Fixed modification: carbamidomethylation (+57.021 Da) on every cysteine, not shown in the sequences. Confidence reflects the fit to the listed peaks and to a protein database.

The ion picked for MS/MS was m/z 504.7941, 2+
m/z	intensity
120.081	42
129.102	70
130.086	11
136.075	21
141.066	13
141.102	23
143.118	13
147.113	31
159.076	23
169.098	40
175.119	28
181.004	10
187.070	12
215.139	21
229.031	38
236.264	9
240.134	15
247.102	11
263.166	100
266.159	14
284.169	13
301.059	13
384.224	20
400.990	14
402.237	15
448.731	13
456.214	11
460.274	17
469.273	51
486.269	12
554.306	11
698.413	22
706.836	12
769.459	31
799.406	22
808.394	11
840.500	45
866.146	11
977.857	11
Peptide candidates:
  APAATSILHK (99%)
Molecular formula: C45H77N13O13; Theoretical neutral mass: 1007.5764 Da; Intensity explained: 43%; Backbone bonds with an ion: 6 of 9; Protein's organism: Homo sapiens; Precursor neutral mass: 1007.574 Da; Order not shown by the fragments: T5-L8
Labelled peaks:
* 129.102 = y1-H2O
* 130.086 = y1-NH3
* 141.102 = a2
* 147.113 = y1
* 169.098 = b2
* 240.134 = b3
* 266.159 = y2-H2O
* 284.169 = y2
* 460.274 = y9-H2O++
* 469.273 = y9++
* 698.413 = y6
* 769.459 = y7
* 840.500 = y8

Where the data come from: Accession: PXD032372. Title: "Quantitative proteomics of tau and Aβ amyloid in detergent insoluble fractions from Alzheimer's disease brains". Sample: Homo sapiens. The sample: material: frontal cortex; clinical group: Alzheimer's disease. The peptides come from proteins digested with trypsin. MS instrument: Orbitrap Eclipse | fragmentation: HCD.